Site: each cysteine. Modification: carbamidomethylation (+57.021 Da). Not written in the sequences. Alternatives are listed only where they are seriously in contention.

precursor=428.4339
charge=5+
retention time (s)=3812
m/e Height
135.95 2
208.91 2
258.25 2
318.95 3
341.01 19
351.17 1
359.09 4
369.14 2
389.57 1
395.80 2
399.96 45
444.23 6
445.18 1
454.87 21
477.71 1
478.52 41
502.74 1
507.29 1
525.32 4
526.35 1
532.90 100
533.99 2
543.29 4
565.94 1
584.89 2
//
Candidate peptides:
1. LGSEGVYAGAHAGKYIKAAKF (probable)
Mods: none
Molecular formula: C99H152N26O27
Monoisotopic mass: 2137.1320 Da
Precursor mass error: +0.5 ppm
Matched intensity: 67%
Bonds covered: 4 of 20
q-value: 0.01
From protein: Enolase 1-1 (eno101, P40370)
Location: 419-439
Protein's organism: Schizosaccharomyces pombe
Neutral mass: 2137.133 Da
Order taken from the database: L1-G5, G9-F21
Identified fragments: 135.95 is imm. Y, 444.23 is b5, 445.18 is b5 13C, 454.87 is y13^3, 478.52 is y14^3, 525.32 is b6-H2O, 526.35 is b6-H2O 13C, 532.90 is y15^3, 543.29 is b6

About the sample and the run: Sample species: Schizosaccharomyces pombe OY26. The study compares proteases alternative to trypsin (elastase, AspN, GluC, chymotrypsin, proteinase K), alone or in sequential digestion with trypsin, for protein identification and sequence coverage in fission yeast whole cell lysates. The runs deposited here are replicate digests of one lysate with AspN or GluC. The sample: strain: oy26; material: whole cell lysate; extract: in-gel digest with GluC. Enzyme used for proteolysis: Glu-C. Data were collected with CID fragmentation on LTQ Orbitrap Elite. The fragment scans are low resolution (about ±0.5 m/z).